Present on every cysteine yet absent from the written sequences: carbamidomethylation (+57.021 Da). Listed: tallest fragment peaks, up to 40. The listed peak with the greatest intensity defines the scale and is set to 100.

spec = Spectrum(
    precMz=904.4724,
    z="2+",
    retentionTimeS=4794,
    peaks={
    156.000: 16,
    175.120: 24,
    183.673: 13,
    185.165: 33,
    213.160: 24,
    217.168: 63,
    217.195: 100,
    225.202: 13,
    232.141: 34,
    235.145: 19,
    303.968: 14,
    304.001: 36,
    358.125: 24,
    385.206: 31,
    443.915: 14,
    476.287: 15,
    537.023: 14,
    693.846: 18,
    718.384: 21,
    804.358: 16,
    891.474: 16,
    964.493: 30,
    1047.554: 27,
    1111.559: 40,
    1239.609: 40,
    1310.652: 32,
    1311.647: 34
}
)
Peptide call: IVGDLAQFM[+15.9949]VQNSLTR (99%)
Chemical formula: C78H130N22O25S | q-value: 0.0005 | Species: Danio rerio | Residues the ladder does not order: I1-V2, G3-D4, M9-V10, Q11-N12, S13-T15
Explained peaks: 1239.609 y10, 1111.559 y9, 1311.647 y11 isotope, 185.165 a2, 1310.652 y11, 385.206 b4, 964.493 y8, 1047.554 y9-CH4SO, 175.120 y1, 213.160 b2, 718.384 y6, 476.287 y4

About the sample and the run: The analysed material came from Danio rerio. Conditions of this sample: material: photoreceptor outer segments (retina); genotype: wild type sibling; time: adult, 5 months; extract: sucrose gradient enriched outer segments. Protein cleavage by trypsin. Spectra from Q Exactive HF, fragmentation method HCD.